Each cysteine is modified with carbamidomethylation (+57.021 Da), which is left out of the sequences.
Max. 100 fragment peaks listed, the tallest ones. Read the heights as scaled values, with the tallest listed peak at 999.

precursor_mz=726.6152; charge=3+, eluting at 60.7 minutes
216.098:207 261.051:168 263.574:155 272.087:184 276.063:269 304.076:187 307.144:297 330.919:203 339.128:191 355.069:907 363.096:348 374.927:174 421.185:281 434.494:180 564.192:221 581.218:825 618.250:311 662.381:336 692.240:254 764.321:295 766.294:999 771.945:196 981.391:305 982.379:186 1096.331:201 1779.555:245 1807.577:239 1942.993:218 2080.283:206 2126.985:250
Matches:
1. QGSTNFESCDANTGQCNCK (prob. 90%)
Modifications: only the fixed ones | Formula: C82H128N28O36S3 | Calculated mass: 2176.8208 Da | Explained intensity: 51% | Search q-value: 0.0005 | Observed mass: 2176.824 Da | Residues whose order the peaks leave open: Q1-E7, S8-A11, N12-T13, G14-Q15, C18-K19
Interpreted peaks:
ion	m/z
y2	307.144
y3	421.185
y4	581.218
y6	766.294
y8	981.391
b7	764.321
y4-NH3	564.192
y5-NH3	692.240
b6-NH3	618.250
internal-TN	216.098
internal-CD	276.063
internal-SCD	363.096

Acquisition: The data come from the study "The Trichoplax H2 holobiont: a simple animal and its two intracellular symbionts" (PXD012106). Sample from Trichoplax sp. H2. Sample conditions: material: whole animals. The proteins were cleaved with trypsin. Acquisition: HCD on Q Exactive.